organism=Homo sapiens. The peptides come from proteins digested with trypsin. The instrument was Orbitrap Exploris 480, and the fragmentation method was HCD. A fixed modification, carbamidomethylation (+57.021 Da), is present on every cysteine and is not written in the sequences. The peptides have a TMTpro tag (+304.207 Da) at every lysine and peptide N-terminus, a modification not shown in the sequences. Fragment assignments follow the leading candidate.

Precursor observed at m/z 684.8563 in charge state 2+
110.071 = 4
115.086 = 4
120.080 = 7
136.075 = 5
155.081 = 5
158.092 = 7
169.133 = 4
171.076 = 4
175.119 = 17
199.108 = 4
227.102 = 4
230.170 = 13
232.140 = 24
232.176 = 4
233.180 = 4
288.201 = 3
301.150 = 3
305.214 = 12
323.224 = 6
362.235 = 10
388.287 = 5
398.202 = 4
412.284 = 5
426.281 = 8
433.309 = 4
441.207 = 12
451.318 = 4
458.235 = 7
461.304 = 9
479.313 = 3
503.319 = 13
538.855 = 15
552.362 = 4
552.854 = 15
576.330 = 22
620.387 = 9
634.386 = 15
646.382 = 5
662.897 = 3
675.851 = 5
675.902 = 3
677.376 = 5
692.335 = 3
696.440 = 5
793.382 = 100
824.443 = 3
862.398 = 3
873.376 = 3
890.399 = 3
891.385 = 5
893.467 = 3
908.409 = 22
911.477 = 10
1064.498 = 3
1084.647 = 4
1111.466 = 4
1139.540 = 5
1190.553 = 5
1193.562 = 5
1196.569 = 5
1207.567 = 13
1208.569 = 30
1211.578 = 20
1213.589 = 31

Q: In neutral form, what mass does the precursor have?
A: The m/z less the proton mass (1.00728), all multiplied by 2, is 1367.698 Da.

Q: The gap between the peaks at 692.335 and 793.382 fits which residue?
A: The residue matching the gap of 101.047 is threonine (T), residue mass 101.048.

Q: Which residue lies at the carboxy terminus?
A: It is arginine (R).

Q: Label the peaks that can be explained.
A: 175.119 y1 +R, 232.140 y2 +G, 458.235 y4 +PE, 692.335 y6 +FS, 793.382 y7 +T, 908.409 y8 +N[Deamidated], 362.235 b1 +G, 461.304 b2 +V, 576.330 b3 +N[Deamidated], 677.376 b4 +T, 824.443 b5 +F, 911.477 b6 +S, 158.092 y1-NH3, 441.207 y4-NH3, 890.399 y8-H2O, 891.385 y8-NH3, 893.467 b6-H2O, 433.309 a2, 675.851 parent-H2O^2+, 199.108 internal PE-CO, 227.102 internal PE, 120.080 immonium F, 305.214 tag ion

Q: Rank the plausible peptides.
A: GVN[Deamidated]TFSPEGR
P(correct): 99%